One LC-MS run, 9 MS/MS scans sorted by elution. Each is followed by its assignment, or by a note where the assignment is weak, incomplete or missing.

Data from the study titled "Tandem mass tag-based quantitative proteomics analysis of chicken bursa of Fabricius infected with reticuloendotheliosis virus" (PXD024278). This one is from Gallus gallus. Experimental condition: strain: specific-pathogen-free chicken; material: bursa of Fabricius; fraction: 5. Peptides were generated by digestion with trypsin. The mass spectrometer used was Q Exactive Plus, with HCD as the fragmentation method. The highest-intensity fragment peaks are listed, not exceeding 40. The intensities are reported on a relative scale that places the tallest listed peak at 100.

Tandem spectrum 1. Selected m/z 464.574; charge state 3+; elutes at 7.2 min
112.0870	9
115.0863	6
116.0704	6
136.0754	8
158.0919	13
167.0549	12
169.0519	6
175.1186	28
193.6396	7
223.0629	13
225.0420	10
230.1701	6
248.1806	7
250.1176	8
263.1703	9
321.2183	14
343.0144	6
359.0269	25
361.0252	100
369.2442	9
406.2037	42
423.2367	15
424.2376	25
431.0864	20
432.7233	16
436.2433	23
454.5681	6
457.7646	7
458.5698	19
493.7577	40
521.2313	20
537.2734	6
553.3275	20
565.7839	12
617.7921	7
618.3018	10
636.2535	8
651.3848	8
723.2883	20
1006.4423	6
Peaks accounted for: 175.1186 y1 | 406.2037 y4 | 521.2313 y5 | 636.2535 y6 | 723.2883 y7 | 1006.4423 y10 | 193.6396 b1^2 | 436.2433 b6^2 | 493.7577 b7^2 | 537.2734 b8^2 | 565.7839 b9^2 | 158.0919 y1-17 | 553.3275 b3-17 | 458.5698 parent-18^3 | 112.0870 R-17 immonium | 230.1701 intact tag
Candidate: (tmt)-RPSVSDDSGSR
Confidence: near certain
Molecular formula: C52[13C]4H95N18[15N]O22 | Theoretical neutral mass: 1390.7004 Da | Species: Gallus gallus | Neutral mass: 1390.700 Da | Residues the ladder does not order: P2-V4

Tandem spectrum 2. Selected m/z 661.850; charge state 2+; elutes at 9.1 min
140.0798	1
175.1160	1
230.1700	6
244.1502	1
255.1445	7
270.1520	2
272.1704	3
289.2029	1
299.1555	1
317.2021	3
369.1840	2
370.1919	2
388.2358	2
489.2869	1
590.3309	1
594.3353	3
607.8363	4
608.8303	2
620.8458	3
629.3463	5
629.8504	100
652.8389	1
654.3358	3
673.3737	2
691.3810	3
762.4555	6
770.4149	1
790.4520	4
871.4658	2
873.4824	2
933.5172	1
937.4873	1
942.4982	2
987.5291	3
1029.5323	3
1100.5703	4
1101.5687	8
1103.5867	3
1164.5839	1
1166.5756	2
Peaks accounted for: 175.1160 y1 | 272.1704 y2 | 317.2021 b1 | 388.2358 b2 | 489.2869 b3 | 590.3309 b4 | 691.3810 b5 | 790.4520 b6 | 937.4873 b7 | 255.1445 y2-17 | 369.1840 y3-17 | 770.4149 y7-64 | 871.4658 y8-64 | 942.4982 y9-64 | 673.3737 b5-18 | 873.4824 b7-64 | 987.5291 b8-64 | 289.2029 a1 | 762.4555 a6 | 629.8504 parent-64^2 | 652.8389 parent-18^2 | 230.1700 intact tag
Candidate: (tmt)-SATTTVM(ox)NPR
Confidence: near certain
Molecular formula: C51[13C]4H96N15[15N]O19S | Theoretical neutral mass: 1321.6863 Da | Neutral mass: 1321.685 Da | Residues the ladder does not order: none

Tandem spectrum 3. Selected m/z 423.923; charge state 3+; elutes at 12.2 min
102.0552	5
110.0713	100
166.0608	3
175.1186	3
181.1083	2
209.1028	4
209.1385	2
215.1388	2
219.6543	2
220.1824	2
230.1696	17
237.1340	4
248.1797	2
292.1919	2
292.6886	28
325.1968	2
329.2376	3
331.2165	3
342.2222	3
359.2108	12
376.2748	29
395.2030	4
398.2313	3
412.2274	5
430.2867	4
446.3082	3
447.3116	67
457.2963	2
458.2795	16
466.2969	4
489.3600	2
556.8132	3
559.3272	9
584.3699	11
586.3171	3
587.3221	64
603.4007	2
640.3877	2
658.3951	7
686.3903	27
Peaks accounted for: 376.2748 y1 | 447.3116 y2 | 584.3699 y3 | 292.6886 y3^2 | 342.2222 y4^2 | 359.2108 b1 | 458.2795 b2 | 587.3221 b3 | 686.3903 b4 | 412.2274 b5^2 | 398.2313 y5-17^2 | 331.2165 a1 | 430.2867 a2 | 559.3272 a3 | 658.3951 a4 | 181.1083 internal HA-28 | 209.1028 internal HA | 209.1385 internal VH-28 | 237.1340 internal VH | 102.0552 E immonium | 110.0713 H immonium | 230.1696 intact tag
Candidate: (tmt)-EVEVHAK(tmt)
Confidence: near certain
Molecular formula: C51[13C]8H98N12[15N]2O16 | Theoretical neutral mass: 1268.7494 Da | Species: Gallus gallus | Neutral mass: 1268.747 Da | Residues the ladder does not order: none

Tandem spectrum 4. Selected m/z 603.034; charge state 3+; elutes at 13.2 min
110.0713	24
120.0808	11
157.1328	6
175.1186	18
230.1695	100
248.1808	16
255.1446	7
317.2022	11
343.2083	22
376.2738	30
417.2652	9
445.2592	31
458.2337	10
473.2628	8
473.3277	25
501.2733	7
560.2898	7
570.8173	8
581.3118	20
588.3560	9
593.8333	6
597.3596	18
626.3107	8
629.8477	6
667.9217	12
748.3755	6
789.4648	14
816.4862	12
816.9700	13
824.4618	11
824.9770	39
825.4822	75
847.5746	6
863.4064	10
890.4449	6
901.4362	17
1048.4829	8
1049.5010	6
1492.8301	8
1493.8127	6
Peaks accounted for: 376.2738 y1 | 847.5746 y3 | 667.9217 y8^2 | 473.2628 b2 | 560.2898 b3 | 445.2592 a2 | 597.3596 parent-17^3 | 230.1695 intact tag
Candidate: (tmt)-NESVTTVNK(tmt)K(tmt)
Confidence: very likely
Molecular formula: C70[13C]12H142N17[15N]3O24 | Theoretical neutral mass: 1806.0819 Da | Species: Gallus gallus | Neutral mass: 1806.080 Da | Residues the ladder does not order: N1-E2, V4-V7, N8-K9

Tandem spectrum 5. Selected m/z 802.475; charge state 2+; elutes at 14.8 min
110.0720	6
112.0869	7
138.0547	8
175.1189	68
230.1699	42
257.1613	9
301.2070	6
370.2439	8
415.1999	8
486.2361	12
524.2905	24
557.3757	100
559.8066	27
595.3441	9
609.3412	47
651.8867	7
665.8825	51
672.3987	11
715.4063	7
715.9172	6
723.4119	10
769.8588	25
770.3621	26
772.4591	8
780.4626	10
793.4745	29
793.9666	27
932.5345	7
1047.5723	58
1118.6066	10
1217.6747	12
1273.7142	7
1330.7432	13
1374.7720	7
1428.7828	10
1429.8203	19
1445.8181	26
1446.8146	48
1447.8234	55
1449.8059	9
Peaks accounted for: 175.1189 y1 | 557.3757 y5 | 672.3987 y6 | 1273.7142 y9 | 932.5345 b4 | 1047.5723 b5 | 524.2905 b5^2 | 1118.6066 b6 | 559.8066 b6^2 | 1217.6747 b7 | 609.3412 b7^2 | 1330.7432 b8 | 665.8825 b8^2 | 1429.8203 b9 | 715.4063 b9^2 | 257.1613 y2-17 | 370.2439 y3-17 | 793.4745 parent-18^2 | 793.9666 parent-17^2 | 112.0869 R-17 immonium | 230.1699 intact tag
Candidate: (tmt)-TK(tmt)DEDAVIVR
Confidence: near certain
Molecular formula: C64[13C]8H124N16[15N]2O22 | Theoretical neutral mass: 1602.9347 Da | Neutral mass: 1602.935 Da | Residues the ladder does not order: K2-E4

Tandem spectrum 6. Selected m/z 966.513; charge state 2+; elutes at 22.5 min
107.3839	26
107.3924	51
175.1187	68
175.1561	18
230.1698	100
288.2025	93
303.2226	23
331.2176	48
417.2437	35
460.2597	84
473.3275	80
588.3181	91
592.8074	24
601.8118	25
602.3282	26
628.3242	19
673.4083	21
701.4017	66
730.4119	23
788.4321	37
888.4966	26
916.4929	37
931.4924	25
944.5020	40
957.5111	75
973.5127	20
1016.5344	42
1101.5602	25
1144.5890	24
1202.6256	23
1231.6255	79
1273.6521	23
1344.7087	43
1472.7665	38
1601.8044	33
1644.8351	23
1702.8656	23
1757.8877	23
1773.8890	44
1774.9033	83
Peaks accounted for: 175.1187 y1 | 288.2025 y2 | 417.2437 y3 | 730.4119 y6 | 1016.5344 y9 | 1144.5890 y10 | 1231.6255 y11 | 1344.7087 y12 | 1472.7665 y13 | 1601.8044 y14 | 331.2176 b1 | 460.2597 b2 | 588.3181 b3 | 701.4017 b4 | 788.4321 b5 | 916.4929 b6 | 973.5127 b7 | 1202.6256 b9 | 1273.6521 b10 | 1644.8351 b13 | 303.2226 a1 | 673.4083 a4 | 888.4966 a6 | 957.5111 parent-18^2 | 230.1698 intact tag
Candidate: (tmt)-TEQLSQGQTALEELR
Confidence: near certain
Molecular formula: C78[13C]4H139N22[15N]O30 | Theoretical neutral mass: 1931.0163 Da | Neutral mass: 1931.011 Da | Residues the ladder does not order: Q8-T9, L11-E12

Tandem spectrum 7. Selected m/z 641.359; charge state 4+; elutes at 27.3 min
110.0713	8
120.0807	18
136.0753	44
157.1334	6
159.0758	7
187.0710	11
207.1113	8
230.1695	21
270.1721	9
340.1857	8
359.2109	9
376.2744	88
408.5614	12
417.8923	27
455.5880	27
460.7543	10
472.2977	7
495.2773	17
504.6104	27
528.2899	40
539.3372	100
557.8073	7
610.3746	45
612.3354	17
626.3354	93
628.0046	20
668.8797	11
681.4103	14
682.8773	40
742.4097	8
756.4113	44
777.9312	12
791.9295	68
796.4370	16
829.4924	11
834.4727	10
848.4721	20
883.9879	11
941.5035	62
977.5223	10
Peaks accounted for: 376.2744 y1 | 539.3372 y2 | 270.1721 y2^2 | 610.3746 y3 | 681.4103 y4 | 796.4370 y5 | 359.2109 b1 | 472.2977 b2 | 460.7543 b5^2 | 557.8073 b7^2 | 626.3354 b8^2 | 417.8923 b8^3 | 682.8773 b9^2 | 455.5880 b9^3 | 756.4113 b10^2 | 504.6104 b10^3 | 791.9295 b11^2 | 528.2899 b11^3 | 848.4721 b12^2 | 883.9879 b13^2 | 941.5035 b14^2 | 628.0046 b14^3 | 159.0758 internal AD-28 | 187.0710 internal AD | 110.0713 H immonium | 120.0807 F immonium | 136.0753 Y immonium | 230.1695 intact tag
Candidate: (tmt)-ELYERPPHLFALADAAYK(tmt)
Confidence: toss-up
Close rivals: (tmt)-ELYERPPHLFAIADAAYK(tmt) (toss-up)
Mass alone cannot separate the I and L versions.
Neutral mass: 2561.407 Da

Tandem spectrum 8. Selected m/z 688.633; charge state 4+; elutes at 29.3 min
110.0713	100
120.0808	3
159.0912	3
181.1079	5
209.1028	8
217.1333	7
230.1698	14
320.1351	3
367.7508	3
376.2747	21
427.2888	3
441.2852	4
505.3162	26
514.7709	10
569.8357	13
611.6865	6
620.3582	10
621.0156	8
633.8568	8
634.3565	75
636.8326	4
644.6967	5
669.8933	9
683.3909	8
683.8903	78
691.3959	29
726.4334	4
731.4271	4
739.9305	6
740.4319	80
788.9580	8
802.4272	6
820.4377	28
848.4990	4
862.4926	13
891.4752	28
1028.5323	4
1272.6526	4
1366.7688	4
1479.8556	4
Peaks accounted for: 376.2747 y1 | 505.3162 y2 | 691.3959 y3 | 820.4377 y4 | 891.4752 y5 | 1028.5323 y6 | 514.7709 y6^2 | 1272.6526 y8 | 636.8326 y8^2 | 367.7508 b2^2 | 441.2852 b3^2 | 569.8357 b5^2 | 634.3565 b6^2 | 1366.7688 b7 | 683.8903 b7^2 | 1479.8556 b8 | 740.4319 b8^2 | 788.9580 b9^2 | 862.4926 b10^2 | 621.0156 b11^3 | 644.6967 b12^3 | 802.4272 y4-18 | 731.4271 b8-18^2 | 181.1079 internal HA-28 | 209.1028 internal HA | 110.0713 H immonium | 120.0808 F immonium | 159.0912 W immonium | 230.1698 intact tag
Candidate: (tmt)-K(tmt)FFQEEVLPFHAEWEK(tmt)
Confidence: near certain
Molecular formula: C124[13C]12H198N25[15N]3O32 | Theoretical neutral mass: 2750.5041 Da | Neutral mass: 2750.503 Da | Residues the ladder does not order: K1-F2, Q4-E5

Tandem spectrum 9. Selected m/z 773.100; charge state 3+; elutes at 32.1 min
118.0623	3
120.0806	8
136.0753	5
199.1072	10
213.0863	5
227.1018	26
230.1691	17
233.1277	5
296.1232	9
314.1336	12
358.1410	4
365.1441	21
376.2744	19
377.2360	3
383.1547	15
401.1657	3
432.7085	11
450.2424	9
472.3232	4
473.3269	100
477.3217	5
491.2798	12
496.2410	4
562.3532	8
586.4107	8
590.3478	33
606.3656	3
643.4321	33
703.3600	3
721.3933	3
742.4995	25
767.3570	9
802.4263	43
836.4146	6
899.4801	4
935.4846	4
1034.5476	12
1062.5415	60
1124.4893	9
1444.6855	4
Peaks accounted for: 376.2744 y1 | 473.3269 y2 | 586.4107 y3 | 643.4321 y4 | 742.4995 y5 | 377.2360 b1 | 491.2798 b2 | 590.3478 b3 | 802.4263 b5 | 899.4801 b6 | 1062.5415 b7 | 1444.6855 b11-18 | 562.3532 a3 | 1034.5476 a7 | 199.1072 internal PE-28 | 213.0863 internal PD | 227.1018 internal PE | 296.1232 internal PES-18 | 314.1336 internal PES | 401.1657 internal PESS | 120.0806 F immonium | 136.0753 Y immonium | 230.1691 intact tag
Candidate: (tmt)-FNVPDPYPESSIVGLPK(tmt)
Confidence: near certain
Molecular formula: C103[13C]8H171N21[15N]2O30 | Theoretical neutral mass: 2316.2771 Da | Species: Gallus gallus | Neutral mass: 2316.278 Da | Residues the ladder does not order: P4-D5, P8-I12
Likely interfering peptide: (tmt)-FM(ox)QDPMEIFVDDETK(tmt), charge 3, m/z 773.72; its peaks: 477.3217 y2 | 606.3656 y3 | 721.3933 y4 | 767.3570 b4 | 836.4146 y5 | 935.4846 y6 | 1124.4893 b7